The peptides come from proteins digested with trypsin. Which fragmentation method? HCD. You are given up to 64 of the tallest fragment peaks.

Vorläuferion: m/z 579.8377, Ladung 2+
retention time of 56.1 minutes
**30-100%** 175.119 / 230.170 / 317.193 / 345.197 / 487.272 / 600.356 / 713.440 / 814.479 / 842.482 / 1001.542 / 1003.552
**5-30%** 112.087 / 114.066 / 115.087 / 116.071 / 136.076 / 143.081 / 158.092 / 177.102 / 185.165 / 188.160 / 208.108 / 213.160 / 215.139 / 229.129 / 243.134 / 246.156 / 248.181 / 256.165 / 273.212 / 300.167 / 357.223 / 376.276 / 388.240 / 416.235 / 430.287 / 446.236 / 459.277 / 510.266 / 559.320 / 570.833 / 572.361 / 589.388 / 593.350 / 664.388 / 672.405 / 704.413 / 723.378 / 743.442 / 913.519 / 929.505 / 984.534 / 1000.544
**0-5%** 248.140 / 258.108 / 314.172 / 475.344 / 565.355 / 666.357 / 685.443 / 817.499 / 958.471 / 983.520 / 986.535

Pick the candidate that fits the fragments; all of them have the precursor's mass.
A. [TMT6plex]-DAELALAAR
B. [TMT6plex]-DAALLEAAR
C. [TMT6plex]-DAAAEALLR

(B)
Matched b and y ions per candidate: 9 for A, 15 for B and 7 for C.

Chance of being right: 99%
Ion assignments:
112.087,R-NH3 immonium
115.087,AA-CO internal
143.081,AA internal
158.092,y1-NH3
175.119,y1
215.139,LE-CO internal
229.129,y2-NH3
230.170,tag ion
243.134,LE internal
246.156,y2
256.165,AAL internal
300.167,y3-NH3
314.172,LEA internal
317.193,y3
345.197,b1
388.240,a2
416.235,b2
446.236,y4
459.277,a3
487.272,b3
559.320,y5
570.833,parent-H2O++
572.361,a4
600.356,b4
672.405,y6
685.443,a5
713.440,b5
743.442,y7
814.479,y8
842.482,b6
913.519,b7